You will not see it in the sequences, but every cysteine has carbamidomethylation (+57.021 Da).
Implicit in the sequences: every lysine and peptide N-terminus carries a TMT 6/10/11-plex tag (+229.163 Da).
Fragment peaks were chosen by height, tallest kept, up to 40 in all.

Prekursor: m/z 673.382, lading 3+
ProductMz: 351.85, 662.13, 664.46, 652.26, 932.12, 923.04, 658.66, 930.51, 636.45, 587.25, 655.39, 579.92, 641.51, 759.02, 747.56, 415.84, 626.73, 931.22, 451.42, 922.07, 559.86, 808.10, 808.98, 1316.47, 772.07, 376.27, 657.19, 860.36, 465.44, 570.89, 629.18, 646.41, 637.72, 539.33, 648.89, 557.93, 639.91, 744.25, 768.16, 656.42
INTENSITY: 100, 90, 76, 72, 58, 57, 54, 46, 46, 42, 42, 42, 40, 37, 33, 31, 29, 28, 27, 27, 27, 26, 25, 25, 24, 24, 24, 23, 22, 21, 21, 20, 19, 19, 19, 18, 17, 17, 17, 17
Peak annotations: 860.36 -> y7, 1316.47 -> y11, 658.66 -> y11 2+, 587.25 -> b1 +K, 351.85 -> b2 2+ +D, 415.84 -> b3 2+ +Q, 465.44 -> b4 2+ +V, 579.92 -> b6 2+ +TQ, 636.45 -> b7 2+ +L, 744.25 -> b9 2+ +SQ, 808.10 -> b10 2+ +E, 570.89 -> b6-H2O 2+
Best hit: KDQVTQLSQELDR (confidence 0.99)
PTMs: only the fixed ones | Formula: C80[13C]8H150N22[15N]2O29 | Calculated monoisotopic mass: 2017.1210 Da | Intensity explained: 32% | Bond coverage: 8 of 12 | Source protein: Progesterone-induced-blocking factor 1 (PIBF1, Q8WXW3) | Protein positions: 602-614 | Neutral mass: 2017.124 Da | Order not fixed by the main ion series: T5-Q6, S8-Q9, L11-R13

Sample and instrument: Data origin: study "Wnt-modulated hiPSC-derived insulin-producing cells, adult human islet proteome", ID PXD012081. Sample from Homo sapiens. Protease: trypsin. Precursors were fragmented using CID; instrument: Orbitrap Fusion. The fragment scans are low resolution (about ±0.5 m/z).